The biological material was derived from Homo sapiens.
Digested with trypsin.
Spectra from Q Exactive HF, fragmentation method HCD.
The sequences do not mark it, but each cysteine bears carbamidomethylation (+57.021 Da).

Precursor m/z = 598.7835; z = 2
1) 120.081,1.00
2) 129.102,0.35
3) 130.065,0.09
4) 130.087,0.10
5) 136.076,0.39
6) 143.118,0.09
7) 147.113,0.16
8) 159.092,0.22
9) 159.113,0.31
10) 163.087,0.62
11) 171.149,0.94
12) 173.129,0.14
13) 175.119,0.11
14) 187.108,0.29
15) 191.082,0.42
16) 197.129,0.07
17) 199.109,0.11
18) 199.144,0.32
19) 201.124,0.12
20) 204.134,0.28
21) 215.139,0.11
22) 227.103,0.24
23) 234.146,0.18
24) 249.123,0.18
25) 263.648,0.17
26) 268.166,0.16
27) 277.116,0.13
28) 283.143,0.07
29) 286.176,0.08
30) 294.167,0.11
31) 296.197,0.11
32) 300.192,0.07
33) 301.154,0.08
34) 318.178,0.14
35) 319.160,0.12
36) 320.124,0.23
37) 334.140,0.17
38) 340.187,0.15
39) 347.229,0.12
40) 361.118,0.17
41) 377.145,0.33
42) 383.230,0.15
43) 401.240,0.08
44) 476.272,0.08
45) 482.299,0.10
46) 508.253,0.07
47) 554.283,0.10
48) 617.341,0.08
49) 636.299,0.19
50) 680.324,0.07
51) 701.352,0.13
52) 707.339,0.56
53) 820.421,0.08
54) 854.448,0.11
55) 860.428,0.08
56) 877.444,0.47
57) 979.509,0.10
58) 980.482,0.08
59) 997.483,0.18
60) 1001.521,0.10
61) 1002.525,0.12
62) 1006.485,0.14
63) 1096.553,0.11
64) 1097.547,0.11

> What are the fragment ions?
imm(F) at 120.081, y_1-H2O at 129.102, y_1-NH3 at 130.087, y_1 at 147.113, a_1 at 163.087, b_1 at 191.082, y_2 at 234.146, b_2 at 320.124, y_3 at 347.229, internal-ACE at 361.118, b_3 at 377.145, y_4 at 476.272, y_5 at 636.299, y_6 at 707.339, y_7 at 820.421, y_8 at 877.444, y_9 at 1006.485

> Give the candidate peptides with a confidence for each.
(carb)-FEGIACEISK, probable, 90%

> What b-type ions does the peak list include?
b1, b2 and b3.